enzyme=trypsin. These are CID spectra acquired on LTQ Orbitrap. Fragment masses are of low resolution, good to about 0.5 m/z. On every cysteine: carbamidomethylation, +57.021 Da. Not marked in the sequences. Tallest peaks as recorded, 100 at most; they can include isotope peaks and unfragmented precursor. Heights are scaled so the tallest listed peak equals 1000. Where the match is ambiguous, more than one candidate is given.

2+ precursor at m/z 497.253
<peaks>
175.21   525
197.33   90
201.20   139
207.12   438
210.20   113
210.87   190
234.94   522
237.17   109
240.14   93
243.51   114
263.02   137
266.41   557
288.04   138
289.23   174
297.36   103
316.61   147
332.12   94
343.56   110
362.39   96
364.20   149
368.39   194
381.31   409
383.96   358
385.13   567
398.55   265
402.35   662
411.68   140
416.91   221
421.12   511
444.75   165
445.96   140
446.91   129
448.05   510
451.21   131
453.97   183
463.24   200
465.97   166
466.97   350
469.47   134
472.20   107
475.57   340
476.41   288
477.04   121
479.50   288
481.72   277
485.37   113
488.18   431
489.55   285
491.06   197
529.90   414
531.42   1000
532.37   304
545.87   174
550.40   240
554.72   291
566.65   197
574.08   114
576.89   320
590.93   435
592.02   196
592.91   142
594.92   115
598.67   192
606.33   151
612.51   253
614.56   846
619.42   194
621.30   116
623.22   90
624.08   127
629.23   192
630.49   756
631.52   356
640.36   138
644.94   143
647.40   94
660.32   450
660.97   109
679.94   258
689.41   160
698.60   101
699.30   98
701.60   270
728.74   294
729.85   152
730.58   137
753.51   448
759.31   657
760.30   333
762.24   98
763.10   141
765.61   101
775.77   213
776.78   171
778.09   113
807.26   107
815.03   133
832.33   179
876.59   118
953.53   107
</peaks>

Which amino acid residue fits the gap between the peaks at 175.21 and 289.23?
Gap 114.02: asparagine (N), residue mass 114.04.

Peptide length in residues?
Number of residues: 8.

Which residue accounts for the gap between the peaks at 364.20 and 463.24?
A difference of 99.04 is observed; it matches valine (V), residue mass 99.07.

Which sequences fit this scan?
1. YAEVEINR (confident, 99%)

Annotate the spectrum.
- 531.42: y4
- 630.49: y5
- 402.35: y3
- 759.31: y6
- 266.41: y4^2+
- 175.21: y1
- 207.12: a2
- 488.18: precursor-H2O^2+
- 631.52: y5 isotope
- 760.30: y6 isotope
- 532.37: y4 isotope
- 463.24: b4
- 289.23: y2
- 364.20: b3

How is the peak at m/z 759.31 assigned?
mz=759.31; ion=y6; description=the last 6 residues (EVEINR), charge 1+

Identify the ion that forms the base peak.
m/z 531.42, ion y4, the last 4 residues (EINR), charge 1+.

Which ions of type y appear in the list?
y1, y2, y3, y4, y5 and y6.

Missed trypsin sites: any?
Missed cleavages: none.